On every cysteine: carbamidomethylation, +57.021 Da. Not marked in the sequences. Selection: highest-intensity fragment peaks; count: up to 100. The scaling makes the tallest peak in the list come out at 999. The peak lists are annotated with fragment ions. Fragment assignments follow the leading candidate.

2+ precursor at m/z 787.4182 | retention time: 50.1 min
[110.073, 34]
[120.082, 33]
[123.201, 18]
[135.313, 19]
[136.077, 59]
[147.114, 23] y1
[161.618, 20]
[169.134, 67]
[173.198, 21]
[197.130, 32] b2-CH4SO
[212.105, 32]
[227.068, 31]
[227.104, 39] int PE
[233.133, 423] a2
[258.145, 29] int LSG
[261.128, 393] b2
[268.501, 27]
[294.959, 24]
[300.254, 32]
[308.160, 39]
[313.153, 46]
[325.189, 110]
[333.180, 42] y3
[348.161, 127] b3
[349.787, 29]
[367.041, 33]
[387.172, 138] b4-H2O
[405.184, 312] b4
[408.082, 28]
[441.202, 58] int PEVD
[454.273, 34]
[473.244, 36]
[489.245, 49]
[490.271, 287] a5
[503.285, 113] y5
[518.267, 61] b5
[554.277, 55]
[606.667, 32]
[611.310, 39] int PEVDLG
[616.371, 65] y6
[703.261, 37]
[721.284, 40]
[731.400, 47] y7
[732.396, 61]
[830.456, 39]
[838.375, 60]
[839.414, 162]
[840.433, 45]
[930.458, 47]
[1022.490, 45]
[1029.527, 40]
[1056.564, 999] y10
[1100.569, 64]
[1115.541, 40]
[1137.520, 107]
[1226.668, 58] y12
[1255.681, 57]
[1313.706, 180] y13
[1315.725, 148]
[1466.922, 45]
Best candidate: M(+15.99)LSGIPEVDLGIDAK
Confidence: 99%
Close rivals: none in contention
Theoretical neutral mass: 1572.8069 Da | Error: +9.5 ppm | Share of listed intensity explained: 64% | From protein: Splicing factor C9orf78 (C9orf78, Q9NZ63) | Protein positions: 169-183 | Measured neutral mass: 1572.822 Da | Order not shown by the fragments: M1-L2, P6-V8, G11-I12, D13-A14

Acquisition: Material from Homo sapiens was analysed. Spectra were acquired by HCD fragmentation.